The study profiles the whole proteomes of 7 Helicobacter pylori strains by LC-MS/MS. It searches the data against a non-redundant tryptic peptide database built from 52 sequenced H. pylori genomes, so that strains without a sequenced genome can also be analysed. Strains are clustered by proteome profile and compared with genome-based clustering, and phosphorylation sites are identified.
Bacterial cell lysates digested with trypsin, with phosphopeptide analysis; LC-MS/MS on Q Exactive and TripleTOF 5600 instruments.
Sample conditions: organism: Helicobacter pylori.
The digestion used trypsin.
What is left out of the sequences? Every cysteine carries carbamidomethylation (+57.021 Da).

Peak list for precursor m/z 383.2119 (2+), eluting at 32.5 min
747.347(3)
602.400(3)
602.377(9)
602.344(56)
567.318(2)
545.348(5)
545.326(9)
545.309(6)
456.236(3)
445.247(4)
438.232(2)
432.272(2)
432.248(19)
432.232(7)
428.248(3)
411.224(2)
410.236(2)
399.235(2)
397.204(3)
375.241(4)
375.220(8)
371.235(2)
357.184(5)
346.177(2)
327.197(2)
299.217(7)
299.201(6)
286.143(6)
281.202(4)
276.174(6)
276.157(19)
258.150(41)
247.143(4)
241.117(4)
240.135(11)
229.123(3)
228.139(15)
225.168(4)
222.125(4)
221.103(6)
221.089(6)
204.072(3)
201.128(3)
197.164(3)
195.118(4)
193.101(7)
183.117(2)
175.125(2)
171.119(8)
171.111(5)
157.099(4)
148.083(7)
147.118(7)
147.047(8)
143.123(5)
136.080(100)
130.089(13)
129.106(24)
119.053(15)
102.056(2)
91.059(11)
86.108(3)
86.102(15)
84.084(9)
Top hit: YGLGVEK
Estimated confidence: firm, 98%
Molecular formula: C35H56N8O11
Monoisotopic mass: 764.4069 Da
Precursor mass error: +3.1 ppm
Explained intensity: 28%
Cleavages seen: 5 of 6
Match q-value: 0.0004
Observed mass: 764.409 Da
Explained peaks: 276.157 y2 | 375.220 y3 | 432.248 y4 | 545.326 y5 | 602.344 y6 | 221.089 b2 | 258.150 y2-H2O | 102.056 immonium E